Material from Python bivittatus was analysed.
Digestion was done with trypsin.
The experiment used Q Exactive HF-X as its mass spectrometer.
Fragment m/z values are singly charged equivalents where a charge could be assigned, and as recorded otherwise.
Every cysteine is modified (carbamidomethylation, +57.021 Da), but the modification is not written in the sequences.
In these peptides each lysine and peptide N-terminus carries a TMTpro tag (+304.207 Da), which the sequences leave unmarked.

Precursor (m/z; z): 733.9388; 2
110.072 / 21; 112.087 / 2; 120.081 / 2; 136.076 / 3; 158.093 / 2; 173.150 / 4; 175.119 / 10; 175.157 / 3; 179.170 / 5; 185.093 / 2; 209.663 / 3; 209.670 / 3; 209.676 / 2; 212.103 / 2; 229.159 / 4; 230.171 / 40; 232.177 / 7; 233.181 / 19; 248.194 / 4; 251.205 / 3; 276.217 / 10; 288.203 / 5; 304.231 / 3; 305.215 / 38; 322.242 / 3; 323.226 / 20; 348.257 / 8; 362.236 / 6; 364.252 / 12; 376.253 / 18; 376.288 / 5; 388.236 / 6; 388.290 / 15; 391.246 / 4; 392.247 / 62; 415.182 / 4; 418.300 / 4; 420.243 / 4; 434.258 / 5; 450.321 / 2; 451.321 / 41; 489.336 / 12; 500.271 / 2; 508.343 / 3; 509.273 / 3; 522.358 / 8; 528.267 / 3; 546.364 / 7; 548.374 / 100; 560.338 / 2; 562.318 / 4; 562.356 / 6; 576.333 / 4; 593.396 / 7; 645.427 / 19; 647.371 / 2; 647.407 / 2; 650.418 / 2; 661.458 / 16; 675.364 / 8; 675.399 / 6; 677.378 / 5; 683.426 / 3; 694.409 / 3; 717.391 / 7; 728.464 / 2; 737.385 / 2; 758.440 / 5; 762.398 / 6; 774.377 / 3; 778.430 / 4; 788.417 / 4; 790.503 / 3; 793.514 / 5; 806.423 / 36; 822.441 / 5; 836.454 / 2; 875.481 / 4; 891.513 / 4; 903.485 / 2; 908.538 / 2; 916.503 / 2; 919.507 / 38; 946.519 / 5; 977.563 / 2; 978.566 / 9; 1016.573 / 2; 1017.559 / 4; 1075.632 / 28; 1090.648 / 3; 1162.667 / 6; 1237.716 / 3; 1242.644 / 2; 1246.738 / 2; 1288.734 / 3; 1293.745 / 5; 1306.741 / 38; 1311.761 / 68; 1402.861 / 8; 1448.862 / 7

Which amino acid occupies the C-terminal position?
K, that is, lysine.

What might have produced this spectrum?
1) SPSTELPK, probability 0.99

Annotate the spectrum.
548.37: y2, 392.25: b1, 451.32: y1, 305.22: whole tag, 919.51: b6, 806.42: b5, 1075.63: y7, 661.46: y3, 364.25: a1, 677.38: b4, 415.18: int(PSTE), 778.43: a5, 788.42: b5-H2O, 891.51: a6, 576.33: b3, 790.50: y4, 528.27: int(PSTEL)